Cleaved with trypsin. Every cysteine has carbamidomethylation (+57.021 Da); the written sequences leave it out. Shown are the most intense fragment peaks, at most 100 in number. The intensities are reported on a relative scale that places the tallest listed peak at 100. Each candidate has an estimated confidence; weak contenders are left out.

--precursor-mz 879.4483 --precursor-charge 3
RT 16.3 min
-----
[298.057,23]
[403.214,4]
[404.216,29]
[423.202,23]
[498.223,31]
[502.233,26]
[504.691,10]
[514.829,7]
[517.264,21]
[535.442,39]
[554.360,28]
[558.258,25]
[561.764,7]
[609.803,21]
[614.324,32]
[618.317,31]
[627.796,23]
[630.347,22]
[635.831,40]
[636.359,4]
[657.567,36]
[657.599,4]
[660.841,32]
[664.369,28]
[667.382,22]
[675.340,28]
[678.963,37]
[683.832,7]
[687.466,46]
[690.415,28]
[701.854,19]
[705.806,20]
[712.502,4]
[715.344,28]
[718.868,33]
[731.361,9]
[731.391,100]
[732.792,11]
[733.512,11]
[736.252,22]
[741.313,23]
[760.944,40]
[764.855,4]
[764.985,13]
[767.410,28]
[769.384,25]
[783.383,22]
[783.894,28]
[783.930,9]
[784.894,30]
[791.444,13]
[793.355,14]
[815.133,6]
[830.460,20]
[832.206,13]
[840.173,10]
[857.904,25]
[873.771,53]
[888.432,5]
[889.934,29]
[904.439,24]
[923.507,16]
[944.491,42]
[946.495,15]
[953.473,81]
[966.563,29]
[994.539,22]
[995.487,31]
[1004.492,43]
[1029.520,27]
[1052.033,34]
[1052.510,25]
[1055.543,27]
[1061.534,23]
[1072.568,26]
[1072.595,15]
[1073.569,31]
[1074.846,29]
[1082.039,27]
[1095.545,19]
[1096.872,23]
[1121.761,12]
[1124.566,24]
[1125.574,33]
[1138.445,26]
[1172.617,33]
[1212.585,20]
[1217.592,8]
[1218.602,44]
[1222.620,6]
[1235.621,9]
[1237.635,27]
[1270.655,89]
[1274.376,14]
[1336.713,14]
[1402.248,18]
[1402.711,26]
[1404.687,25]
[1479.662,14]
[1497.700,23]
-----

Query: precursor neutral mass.
Take the m/z, subtract 1.00728, multiply what remains by 3, and you get 2635.323 Da.

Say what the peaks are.
  403.21 y3 +PMR
  517.26 y4 +N
  630.35 y5 +L
  731.39 y6 +T
  830.46 y7 +V
  944.49 y8 +N
  1072.57 y9 +Q
  1235.62 y10 +Y
  618.32 y10++
  683.83 y11++ +M
  667.38 b6
  923.51 b8 +QQ
  994.54 b9 +A
  1270.66 b11 +EF
  635.83 b11++
  953.47 b16++
  1055.54 y9-NH3
  1217.59 y10-H2O
  1218.60 y10-NH3
  609.80 y10-NH3++
  995.49 b17-NH3++
  1052.03 b18-NH3++
  1222.62 b21-H2O++
  873.77 precursor-NH3+++
  1073.57 y9 13C

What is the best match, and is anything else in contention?
NVRPVTQQAEFMYQNVTLNPMR [secure]

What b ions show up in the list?
b6, b8, b9, b11 and b16.